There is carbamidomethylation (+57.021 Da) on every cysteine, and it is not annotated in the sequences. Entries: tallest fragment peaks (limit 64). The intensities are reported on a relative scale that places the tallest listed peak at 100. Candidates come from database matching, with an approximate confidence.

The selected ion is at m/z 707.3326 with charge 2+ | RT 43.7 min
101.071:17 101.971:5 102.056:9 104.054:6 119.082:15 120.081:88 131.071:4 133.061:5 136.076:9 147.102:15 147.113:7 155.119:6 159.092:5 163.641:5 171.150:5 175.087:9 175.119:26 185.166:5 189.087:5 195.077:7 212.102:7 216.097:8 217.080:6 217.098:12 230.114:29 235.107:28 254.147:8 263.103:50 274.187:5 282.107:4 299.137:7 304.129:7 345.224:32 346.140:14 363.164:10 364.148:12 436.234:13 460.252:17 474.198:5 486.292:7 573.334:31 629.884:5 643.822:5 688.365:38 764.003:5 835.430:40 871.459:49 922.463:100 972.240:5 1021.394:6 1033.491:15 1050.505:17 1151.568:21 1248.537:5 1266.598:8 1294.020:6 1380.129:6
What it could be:
* FDTQSFDLDAVR - 0.99
Calculated monoisotopic mass: 1412.6572 Da
Explained intensity: 68%
Cleavages seen: 11 of 11
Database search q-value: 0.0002
Stretches of unproven order: none
Peak labels:
101.071 17 Q immonium
101.971 5 none
102.056 9 none
104.054 6 none
119.082 15 none
120.081 88 F immonium
131.071 4 none
133.061 5 none
136.076 9 none
147.102 15 none
147.113 7 none
155.119 6 none
159.092 5 none
163.641 5 none
171.150 5 none
175.087 9 none
175.119 26 y1
185.166 5 none
189.087 5 internal DT-CO
195.077 7 none
212.102 7 internal TQ-H2O
216.097 8 internal QS
217.080 6 internal DT
217.098 12 none
230.114 29 internal TQ
235.107 28 a2
254.147 8 none
263.103 50 b2
274.187 5 y2
282.107 4 none
299.137 7 none
304.129 7 none
345.224 32 y3
346.140 14 b3-H2O
363.164 10 internal QSF
364.148 12 b3
436.234 13 none
460.252 17 y4
474.198 5 b4-H2O
486.292 7 none
573.334 31 y5
629.884 5 none
643.822 5 none
688.365 38 y6
764.003 5 none
835.430 40 y7
871.459 49 none
922.463 100 y8
972.240 5 none
1021.394 6 none
1033.491 15 y9-NH3
1050.505 17 none
1151.568 21 y10
1248.537 5 none
1266.598 8 y11
1294.020 6 none
1380.129 6 none

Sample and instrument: Digestion of the proteins employed trypsin. Recorded with HCD fragmentation (instrument: Q Exactive HF).